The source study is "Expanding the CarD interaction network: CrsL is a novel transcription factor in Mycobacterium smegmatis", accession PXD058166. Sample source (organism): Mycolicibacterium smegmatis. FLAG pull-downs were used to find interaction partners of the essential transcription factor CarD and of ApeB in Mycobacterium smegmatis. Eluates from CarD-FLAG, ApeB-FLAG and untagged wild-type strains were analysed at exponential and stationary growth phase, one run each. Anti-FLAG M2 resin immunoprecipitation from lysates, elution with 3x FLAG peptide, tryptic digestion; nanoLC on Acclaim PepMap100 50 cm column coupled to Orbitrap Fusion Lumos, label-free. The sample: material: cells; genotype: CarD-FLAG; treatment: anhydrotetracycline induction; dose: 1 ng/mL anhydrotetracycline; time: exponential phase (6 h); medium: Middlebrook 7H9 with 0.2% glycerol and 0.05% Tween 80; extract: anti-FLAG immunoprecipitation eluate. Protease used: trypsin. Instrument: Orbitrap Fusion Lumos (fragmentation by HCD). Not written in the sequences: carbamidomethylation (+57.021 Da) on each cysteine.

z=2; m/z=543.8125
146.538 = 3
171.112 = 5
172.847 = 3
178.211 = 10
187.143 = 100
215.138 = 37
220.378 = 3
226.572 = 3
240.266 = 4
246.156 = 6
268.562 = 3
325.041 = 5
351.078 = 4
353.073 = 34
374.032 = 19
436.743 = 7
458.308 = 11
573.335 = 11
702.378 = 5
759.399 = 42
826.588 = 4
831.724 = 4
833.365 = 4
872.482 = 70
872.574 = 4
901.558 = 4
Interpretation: TILGEDLVAR
Estimated probability: 99%
Other possibilities: n/a
Monoisotopic mass: 1085.6081 Da
Precursor error: +2.2 ppm
Order not fixed by the main ion series: T1-I2, L7-V8, A9-R10
Fragment annotation:
171.11  int. LG
187.14  a2
215.14  b2
246.16  y2
436.74  y8^2+
458.31  y4
573.34  y5
702.38  y6
759.40  y7
872.48  y8